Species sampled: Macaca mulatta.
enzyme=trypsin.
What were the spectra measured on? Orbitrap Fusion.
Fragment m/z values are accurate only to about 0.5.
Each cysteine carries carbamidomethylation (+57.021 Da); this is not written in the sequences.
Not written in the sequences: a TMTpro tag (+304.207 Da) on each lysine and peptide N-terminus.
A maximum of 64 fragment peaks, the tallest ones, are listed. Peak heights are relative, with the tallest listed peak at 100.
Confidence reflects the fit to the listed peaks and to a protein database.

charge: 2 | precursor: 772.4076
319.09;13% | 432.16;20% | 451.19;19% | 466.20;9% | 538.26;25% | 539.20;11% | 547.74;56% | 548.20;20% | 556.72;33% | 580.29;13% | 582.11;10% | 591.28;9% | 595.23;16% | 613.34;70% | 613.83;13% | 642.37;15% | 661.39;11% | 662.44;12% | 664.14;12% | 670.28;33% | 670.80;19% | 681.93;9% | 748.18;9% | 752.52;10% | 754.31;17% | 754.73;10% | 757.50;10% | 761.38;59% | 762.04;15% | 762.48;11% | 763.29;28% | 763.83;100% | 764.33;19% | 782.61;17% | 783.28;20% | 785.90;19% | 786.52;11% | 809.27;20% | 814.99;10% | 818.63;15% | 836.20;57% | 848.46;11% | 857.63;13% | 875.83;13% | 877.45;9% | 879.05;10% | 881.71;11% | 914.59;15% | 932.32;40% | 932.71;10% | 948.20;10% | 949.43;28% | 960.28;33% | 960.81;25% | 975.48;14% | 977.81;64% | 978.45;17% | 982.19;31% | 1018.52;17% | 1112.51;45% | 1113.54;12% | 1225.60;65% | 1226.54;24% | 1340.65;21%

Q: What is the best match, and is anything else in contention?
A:
- ASQGISTYLNW [very high]

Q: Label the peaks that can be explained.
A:
319.09: y2
432.16: y3
595.23: y4
783.28: y6
591.28: b3
761.38: b5
848.46: b6
949.43: b7
1112.51: b8
1225.60: b9
763.29: p-H2O^2+
1113.54: b8 isotope
1226.54: b9 isotope

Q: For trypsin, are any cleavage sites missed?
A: Missed cleavages: none.

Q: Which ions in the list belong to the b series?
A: b3, b5, b6, b7, b8 and b9.

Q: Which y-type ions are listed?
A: y2, y3, y4 and y6.